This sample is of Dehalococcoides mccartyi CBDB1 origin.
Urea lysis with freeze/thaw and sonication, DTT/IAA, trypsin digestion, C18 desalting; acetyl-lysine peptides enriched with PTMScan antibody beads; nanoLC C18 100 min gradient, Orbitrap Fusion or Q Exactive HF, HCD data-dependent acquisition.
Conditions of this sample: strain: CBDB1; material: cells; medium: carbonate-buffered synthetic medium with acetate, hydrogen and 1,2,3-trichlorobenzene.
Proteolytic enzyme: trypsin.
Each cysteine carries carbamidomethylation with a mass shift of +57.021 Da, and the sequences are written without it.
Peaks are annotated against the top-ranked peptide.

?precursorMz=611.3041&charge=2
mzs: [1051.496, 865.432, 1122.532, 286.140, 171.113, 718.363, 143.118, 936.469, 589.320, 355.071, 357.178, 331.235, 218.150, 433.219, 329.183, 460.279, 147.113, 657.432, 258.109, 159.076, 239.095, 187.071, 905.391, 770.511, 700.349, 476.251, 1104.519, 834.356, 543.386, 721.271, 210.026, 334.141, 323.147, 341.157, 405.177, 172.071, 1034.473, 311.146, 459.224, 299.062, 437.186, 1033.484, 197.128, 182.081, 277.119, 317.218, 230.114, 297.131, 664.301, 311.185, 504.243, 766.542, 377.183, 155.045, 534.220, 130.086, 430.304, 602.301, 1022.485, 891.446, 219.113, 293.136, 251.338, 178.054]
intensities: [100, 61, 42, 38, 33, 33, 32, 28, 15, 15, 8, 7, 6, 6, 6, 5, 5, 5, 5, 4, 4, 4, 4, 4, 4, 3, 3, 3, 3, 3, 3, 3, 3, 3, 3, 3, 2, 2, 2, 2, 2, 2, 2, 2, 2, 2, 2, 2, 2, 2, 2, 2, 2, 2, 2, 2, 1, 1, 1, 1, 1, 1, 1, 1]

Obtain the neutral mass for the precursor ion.
Result 1220.594 Da; calc: (m/z − 1.00728) × 2.

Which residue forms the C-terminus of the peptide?
Lysine, K.

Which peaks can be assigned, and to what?
147.11 -> y1, 218.15 -> y2, 331.24 -> y3, 460.28 -> y4, 589.32 -> y5, 718.36 -> y6, 865.43 -> y7, 433.22 -> y7++, 936.47 -> y8, 1051.50 -> y9, 1122.53 -> y10, 171.11 -> b2, 286.14 -> b3, 357.18 -> b4, 504.24 -> b5, 130.09 -> y1-NH3, 700.35 -> y6-H2O, 1033.48 -> y9-H2O, 1034.47 -> y9-NH3, 1104.52 -> y10-H2O, 143.12 -> a2, 329.18 -> a4, 476.25 -> a5, 602.30 -> parent-H2O++, 159.08 -> int AD-CO, 187.07 -> int AD, 219.11 -> int AF, 258.11 -> int ADA, 277.12 -> int FE, 334.14 -> int DAF, 405.18 -> int ADAF

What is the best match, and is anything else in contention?
#1 VADAFEEELAK (confidence 99%)